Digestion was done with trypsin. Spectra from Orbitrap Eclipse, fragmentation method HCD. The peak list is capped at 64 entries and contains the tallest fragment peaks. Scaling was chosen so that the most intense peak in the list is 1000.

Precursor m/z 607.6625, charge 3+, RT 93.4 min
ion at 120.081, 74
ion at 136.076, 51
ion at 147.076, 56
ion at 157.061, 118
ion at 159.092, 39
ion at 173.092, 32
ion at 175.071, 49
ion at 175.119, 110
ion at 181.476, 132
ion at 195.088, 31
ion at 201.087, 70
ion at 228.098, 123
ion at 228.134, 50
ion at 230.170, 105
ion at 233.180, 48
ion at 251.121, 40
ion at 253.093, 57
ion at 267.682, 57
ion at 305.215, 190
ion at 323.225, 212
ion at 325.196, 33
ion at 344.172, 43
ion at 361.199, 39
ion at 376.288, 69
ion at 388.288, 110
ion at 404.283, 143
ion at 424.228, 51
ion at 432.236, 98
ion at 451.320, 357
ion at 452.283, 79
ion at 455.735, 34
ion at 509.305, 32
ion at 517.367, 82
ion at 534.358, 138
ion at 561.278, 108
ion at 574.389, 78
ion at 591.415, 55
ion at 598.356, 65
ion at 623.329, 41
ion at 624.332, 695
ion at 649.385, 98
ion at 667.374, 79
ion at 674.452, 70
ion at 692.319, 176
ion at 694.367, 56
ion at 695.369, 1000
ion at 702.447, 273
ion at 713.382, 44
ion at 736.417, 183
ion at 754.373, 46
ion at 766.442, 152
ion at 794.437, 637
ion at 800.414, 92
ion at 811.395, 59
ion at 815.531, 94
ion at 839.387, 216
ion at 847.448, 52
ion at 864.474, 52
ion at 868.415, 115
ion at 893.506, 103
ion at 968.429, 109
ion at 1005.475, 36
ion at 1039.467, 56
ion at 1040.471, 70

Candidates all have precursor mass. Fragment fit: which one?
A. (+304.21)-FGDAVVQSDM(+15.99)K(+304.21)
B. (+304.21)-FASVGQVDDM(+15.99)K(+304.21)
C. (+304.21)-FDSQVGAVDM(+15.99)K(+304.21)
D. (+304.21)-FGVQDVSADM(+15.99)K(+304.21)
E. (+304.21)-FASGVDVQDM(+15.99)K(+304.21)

A fits best. Counting the matched b and y ions gives 10 for A, 5 for B, 4 for C, 6 for D and 6 for E.

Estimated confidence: secure
Peak labels: 451.32 (y1), 598.36 (y2), 713.38 (y3), 800.41 (y4), 452.28 (b1), 509.31 (b2), 624.33 (b3), 695.37 (b4), 794.44 (b5), 893.51 (b6), 534.36 (y2-CH4SO), 649.39 (y3-CH4SO), 736.42 (y4-CH4SO), 864.47 (y5-CH4SO), 455.74 (y5-H2O²⁺), 667.37 (a4), 766.44 (a5), 228.13 (int(VQ)), 120.08 (immonium F), 305.22 (cleaved tag)